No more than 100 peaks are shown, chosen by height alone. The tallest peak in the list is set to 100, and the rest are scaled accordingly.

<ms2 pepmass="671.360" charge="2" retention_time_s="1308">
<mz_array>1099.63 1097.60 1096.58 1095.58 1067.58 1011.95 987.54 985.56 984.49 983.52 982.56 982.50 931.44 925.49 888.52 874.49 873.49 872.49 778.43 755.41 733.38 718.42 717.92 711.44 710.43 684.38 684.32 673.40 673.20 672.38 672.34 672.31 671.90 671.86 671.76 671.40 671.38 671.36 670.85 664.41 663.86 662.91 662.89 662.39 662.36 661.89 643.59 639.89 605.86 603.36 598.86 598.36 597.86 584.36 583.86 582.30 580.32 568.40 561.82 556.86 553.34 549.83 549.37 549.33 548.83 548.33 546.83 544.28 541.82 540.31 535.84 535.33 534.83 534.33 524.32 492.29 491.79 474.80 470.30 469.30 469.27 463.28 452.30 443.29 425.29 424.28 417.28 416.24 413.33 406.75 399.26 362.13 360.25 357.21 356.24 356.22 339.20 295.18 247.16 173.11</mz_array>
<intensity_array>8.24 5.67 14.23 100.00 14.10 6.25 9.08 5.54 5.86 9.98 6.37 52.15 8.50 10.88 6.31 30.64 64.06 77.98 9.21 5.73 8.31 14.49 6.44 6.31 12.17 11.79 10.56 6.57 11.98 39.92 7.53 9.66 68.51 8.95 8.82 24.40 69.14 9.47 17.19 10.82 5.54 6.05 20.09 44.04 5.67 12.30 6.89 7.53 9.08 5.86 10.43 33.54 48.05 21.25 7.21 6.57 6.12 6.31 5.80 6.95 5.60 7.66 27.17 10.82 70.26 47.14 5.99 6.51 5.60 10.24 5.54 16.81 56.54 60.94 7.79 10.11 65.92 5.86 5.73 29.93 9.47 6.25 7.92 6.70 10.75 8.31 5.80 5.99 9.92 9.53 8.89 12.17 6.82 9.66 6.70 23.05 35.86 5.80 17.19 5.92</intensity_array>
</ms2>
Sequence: AKVIHDNFGIVE
Chance of being right: 0.99
Molecular formula: C61H96N16O18
Intensity explained: 25%
From protein: Glyceraldehyde-3-phosphate dehydrogenase (GAPDH, P04406)
Residues: 161-172
Observed mass: 1340.705 Da
Order not fixed by the main ion series: A1-D6
Peak annotations: 247.16 -> y2 | 360.25 -> y3 | 664.41 -> b6 | 778.43 -> b7 | 925.49 -> b8 | 982.50 -> b9 | 491.79 -> b9^2 | 1095.58 -> b10 | 548.33 -> b10^2 | 597.86 -> b11^2 | 399.26 -> y4-H2O | 662.39 -> precursor-H2O^2 | 1096.58 -> b10 M+1

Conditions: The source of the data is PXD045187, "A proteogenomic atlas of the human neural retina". This sample is of Homo sapiens origin. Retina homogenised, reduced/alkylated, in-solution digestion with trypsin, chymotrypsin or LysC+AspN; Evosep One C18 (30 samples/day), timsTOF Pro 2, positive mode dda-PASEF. Digest: chymotrypsin. Instrument: timsTOF Pro 2. Fragment tolerance: 0.5 m/z.